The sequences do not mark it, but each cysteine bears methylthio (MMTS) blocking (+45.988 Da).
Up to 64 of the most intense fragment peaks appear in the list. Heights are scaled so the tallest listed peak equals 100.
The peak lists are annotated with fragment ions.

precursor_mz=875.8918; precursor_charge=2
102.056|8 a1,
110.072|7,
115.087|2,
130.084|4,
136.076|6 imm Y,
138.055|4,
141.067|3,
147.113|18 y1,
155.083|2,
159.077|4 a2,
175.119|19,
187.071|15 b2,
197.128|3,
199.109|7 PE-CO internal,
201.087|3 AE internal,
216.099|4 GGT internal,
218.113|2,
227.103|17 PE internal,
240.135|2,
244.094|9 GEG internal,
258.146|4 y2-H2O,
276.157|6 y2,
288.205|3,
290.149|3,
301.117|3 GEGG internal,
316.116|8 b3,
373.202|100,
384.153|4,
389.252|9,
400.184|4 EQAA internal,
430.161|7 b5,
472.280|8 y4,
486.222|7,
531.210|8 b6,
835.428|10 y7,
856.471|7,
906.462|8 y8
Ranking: {"[Acetyl]-SGEGGTGEQAAEYVPEK": "99%"}
Modifications: acetylation on the N-terminus
Elemental formula: C73H111N19O31
Theoretical neutral mass: 1749.7693 Da
Precursor mass error: -0.2 ppm
Intensity explained: 46%
Backbone bonds with an ion: 9 of 16
Protein: Cleavage stimulation factor subunit 3 (CSTF3, Q5F4A0)
Location: 2-18
Order not shown by the fragments: S1-G2, G7-Q9, A11-Y13, V14-P15

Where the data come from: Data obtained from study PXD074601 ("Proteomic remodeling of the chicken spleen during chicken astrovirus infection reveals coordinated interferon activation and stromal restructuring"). Material from Gallus gallus was analysed. Sample conditions: strain: specific-pathogen-free White Leghorn; material: spleen; time: 4 days post-infection. Digestion: trypsin. The measurements were made on Q Exactive.